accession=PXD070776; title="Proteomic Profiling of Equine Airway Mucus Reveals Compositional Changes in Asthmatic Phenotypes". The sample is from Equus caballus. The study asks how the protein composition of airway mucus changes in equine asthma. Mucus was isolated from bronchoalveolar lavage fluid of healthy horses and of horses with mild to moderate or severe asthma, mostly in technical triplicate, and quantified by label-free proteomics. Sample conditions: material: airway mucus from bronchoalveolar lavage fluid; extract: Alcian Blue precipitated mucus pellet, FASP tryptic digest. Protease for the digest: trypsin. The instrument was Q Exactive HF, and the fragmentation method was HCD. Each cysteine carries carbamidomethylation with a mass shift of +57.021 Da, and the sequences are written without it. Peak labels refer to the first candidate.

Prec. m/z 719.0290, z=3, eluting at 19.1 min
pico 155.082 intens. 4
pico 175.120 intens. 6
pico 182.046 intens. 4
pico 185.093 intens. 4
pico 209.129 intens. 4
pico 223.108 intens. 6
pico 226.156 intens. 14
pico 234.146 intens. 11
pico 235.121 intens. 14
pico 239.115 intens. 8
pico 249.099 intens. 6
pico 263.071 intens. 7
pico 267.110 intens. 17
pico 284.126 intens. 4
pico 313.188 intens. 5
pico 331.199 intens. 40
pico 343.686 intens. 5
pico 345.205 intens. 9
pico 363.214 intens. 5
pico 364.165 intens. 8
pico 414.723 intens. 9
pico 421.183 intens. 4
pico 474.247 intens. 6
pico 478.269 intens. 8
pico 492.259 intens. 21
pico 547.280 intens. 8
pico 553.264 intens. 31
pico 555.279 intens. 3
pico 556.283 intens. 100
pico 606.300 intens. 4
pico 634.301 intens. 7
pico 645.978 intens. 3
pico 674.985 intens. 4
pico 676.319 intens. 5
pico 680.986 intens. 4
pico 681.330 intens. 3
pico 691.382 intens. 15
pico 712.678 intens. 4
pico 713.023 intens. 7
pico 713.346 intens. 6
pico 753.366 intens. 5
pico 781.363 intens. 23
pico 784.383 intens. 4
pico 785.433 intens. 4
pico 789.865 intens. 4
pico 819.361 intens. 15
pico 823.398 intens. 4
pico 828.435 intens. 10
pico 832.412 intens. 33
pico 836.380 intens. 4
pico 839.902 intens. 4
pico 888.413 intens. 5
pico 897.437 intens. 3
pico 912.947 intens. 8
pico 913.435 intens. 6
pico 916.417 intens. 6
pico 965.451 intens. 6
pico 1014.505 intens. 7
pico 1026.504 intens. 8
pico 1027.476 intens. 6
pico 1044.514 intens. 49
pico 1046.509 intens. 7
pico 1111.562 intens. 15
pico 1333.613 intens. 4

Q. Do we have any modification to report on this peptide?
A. No, nothing to report.

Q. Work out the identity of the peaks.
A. 234.146 is y2 +SK, 331.199 is y3 +P, 478.269 is y4 +F, 691.382 is y7 +GGV, 828.435 is y8 +H, 414.723 is y8^2, 1014.505 is y10 +GE, 1111.562 is y11 +P, 556.283 is y11^2, 832.412 is y17^2, 226.156 is b2 +KP, 363.214 is b3 +H, 492.259 is b4 +E, 343.686 is b6^2 +PP, 785.433 is b7 +V, 1044.514 is b10 +SGD, 789.865 is b16^2, 912.947 is b18^2 +VF, 313.188 is y3-H2O, 547.280 is y11-H2O^2, 823.398 is y17-H2O^2, 888.413 is y18-NH3^2, 209.129 is b2-NH3, 345.205 is b3-H2O, 474.247 is b4-H2O, 1026.504 is b10-H2O, 781.363 is b16-NH3^2, 713.023 is precursor-H2O^3, 713.346 is precursor-NH3^3, 155.082 is int. PG, 185.093 is int. PS, 235.121 is int. PH, 239.115 is int. HE-CO, 249.099 is int. HE-H2O, 267.110 is int. HE, 284.126 is int. PGE, 364.165 is int. PHE, 421.183 is int. PGEH, 553.264 is int. PPVSGD

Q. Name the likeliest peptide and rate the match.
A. KPHEPPVSGDPGEHGGVFPSK
Certainty: 99%

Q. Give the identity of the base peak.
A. Peak at m/z 556.283, assigned y11^2: the last 11 residues (PGEHGGVFPSK), charge 2+.

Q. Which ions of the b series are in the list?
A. b2, b3, b4, b6, b7, b10, b16 and b18.

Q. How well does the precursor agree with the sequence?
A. By calculation the m/z is 719.0237, which means an error of +7.3 ppm.